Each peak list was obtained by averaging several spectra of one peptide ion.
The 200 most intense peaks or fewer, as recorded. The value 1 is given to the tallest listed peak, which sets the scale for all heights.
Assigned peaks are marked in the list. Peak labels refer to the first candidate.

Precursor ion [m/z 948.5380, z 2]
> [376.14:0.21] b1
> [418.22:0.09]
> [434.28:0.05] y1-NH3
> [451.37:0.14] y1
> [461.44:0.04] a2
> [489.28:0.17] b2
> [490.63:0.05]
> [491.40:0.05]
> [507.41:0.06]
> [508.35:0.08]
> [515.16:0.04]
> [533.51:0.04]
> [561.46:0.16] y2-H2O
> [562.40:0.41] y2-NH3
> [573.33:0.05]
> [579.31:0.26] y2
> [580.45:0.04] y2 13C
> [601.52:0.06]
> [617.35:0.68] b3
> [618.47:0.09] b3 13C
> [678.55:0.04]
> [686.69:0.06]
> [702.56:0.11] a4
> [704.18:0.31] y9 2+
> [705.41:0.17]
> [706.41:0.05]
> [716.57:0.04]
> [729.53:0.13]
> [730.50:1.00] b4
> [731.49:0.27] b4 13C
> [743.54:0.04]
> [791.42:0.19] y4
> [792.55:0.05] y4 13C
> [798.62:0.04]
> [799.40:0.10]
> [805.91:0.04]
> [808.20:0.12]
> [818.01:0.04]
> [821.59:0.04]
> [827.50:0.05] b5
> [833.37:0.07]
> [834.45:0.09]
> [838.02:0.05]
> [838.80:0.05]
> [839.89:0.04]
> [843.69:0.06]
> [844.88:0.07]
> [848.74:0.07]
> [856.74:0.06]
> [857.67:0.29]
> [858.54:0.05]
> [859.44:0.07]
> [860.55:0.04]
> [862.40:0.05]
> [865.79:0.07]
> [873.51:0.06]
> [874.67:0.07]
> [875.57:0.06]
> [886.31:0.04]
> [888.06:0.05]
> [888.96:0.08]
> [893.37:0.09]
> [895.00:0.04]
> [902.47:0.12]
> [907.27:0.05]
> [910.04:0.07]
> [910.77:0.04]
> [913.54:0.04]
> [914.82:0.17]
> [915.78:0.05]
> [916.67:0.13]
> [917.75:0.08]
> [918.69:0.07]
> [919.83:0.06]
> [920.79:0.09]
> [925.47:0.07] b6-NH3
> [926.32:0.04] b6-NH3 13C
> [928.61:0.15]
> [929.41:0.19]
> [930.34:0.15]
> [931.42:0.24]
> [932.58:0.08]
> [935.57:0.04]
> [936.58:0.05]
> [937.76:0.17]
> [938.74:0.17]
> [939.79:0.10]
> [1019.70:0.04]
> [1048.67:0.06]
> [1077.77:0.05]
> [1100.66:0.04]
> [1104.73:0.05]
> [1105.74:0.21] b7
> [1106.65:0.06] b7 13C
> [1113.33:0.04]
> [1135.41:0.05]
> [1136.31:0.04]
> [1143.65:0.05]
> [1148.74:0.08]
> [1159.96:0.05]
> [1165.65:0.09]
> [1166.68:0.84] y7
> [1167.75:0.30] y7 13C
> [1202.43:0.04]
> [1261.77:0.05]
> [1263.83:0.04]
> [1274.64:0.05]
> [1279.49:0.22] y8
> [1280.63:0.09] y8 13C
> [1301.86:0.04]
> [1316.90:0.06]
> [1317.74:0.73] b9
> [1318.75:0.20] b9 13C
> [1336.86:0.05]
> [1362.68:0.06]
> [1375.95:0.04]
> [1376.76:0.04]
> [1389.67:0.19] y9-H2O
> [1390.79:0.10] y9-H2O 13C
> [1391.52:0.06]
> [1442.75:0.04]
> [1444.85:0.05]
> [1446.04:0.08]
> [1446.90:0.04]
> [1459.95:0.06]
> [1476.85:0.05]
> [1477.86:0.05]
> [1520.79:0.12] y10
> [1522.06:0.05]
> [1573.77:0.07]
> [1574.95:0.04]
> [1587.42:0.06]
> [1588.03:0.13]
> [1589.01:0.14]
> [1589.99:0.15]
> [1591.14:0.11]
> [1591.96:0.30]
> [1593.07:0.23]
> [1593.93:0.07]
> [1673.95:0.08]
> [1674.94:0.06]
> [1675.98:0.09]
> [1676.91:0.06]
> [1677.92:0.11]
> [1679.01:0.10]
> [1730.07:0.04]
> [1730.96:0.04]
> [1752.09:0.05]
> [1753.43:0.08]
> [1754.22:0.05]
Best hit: [+304.2054]-ALQLPDYPDQK[+304.2054]
How sure: very high, 99%
PTMs: an iTRAQ 8-plex tag on the N-terminus and an iTRAQ 8-plex tag on K11
Intensity explained: 45%
Organism: Arabidopsis thaliana
Order not shown by the fragments: D6-Y7, P8-D9

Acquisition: This sample is of Arabidopsis thaliana origin. Precursors were fragmented using CID. Fragment masses are of low resolution, good to about 0.5 m/z.